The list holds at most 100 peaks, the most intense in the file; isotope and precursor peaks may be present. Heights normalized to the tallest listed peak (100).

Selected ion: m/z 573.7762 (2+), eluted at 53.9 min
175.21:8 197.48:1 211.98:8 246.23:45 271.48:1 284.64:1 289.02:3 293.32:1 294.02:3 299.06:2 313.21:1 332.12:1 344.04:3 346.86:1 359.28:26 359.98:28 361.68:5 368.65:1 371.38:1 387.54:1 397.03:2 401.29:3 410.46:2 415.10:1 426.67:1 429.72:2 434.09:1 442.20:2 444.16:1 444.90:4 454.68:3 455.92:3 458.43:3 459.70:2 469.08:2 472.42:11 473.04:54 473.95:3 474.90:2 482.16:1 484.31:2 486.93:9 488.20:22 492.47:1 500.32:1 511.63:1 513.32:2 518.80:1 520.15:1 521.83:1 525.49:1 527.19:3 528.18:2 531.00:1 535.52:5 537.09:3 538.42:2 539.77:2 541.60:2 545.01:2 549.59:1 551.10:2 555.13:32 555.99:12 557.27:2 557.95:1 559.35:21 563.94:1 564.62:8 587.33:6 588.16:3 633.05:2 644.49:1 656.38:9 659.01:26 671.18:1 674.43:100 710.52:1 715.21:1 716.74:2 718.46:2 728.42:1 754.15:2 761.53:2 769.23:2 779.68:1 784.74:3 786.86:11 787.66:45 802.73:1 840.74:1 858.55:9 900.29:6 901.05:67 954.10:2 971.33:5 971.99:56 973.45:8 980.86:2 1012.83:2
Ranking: {"[+42.0106]-MDAIDAELAR": "very strong, 99%"}
Modified residues: acetylation on the N-terminus
Chemical formula: C47H79N13O18S
Intensity explained: 51%
Backbone bonds with an ion: 9 of 9
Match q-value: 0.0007
Residues whose order the peaks leave open: none
Assigned peaks: 175.21: y1+, 246.23: y2+, 289.02: b2+, 359.28: y3+, 359.98: b3+, 429.72: y8++, 473.04: b4+, 473.95: b4+ iso1, 488.20: y4+, 559.35: y5+, 564.62: precursor-H2O++, 656.38: y6-H2O+, 674.43: y6+, 787.66: y7+, 858.55: y8+, 973.45: y9+

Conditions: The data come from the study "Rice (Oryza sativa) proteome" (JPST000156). Sample origin: Oryza sativa. Experimental condition: material: undifferentiated cultured cells; extract: tryptic digest; fraction: SCX flow-through. Protein cleavage by trypsin. Setup: LTQ Orbitrap, CID. Low-resolution MS/MS; allow 0.5 m/z on fragment masses.